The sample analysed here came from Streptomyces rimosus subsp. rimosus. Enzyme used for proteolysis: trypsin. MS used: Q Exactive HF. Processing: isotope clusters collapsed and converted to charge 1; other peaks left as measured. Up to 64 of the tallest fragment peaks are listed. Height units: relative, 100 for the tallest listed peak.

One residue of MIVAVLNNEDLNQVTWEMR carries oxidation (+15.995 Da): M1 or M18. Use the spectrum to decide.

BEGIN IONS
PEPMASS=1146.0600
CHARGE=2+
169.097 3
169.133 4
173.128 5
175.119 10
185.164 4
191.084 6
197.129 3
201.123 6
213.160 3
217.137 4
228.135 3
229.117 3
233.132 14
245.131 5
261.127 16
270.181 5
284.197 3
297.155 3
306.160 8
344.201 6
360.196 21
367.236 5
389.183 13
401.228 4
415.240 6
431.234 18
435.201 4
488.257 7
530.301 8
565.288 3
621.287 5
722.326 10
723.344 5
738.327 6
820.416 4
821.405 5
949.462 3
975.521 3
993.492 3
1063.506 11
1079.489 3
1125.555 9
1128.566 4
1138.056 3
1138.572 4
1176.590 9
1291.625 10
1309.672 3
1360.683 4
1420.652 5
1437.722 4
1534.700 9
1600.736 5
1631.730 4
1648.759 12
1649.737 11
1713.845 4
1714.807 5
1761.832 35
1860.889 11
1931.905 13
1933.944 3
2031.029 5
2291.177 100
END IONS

b3 at 360.196, b4 at 431.234 and y14 at 1761.832 can be explained by M1 but not by M18. The modified residue is M1: M[Oxidation]IVAVLNNEDLNQVTWEMR.

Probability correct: 99%
Identified fragments:
ion	m/z
internal VT-28	173.128
y1	175.119
internal IV-28	185.164
b2-64	197.129
internal VT	201.123
internal IV	213.160
internal LN	228.135
internal DL	229.117
a2	233.132
b2	261.127
internal VAV	270.181
internal IVA	284.197
y2	306.160
b3	360.196
b4-64	367.236
b4	431.234
y3	435.201
b5	530.301
y4	621.287
y5	722.326
y6	821.405
y7	949.462
y8	1063.506
y9	1176.590
y10	1291.625
y11	1420.652
y12	1534.700
y13-17	1631.730
y13	1648.759
y14	1761.832
y15	1860.889
y16	1931.905
y17	2031.029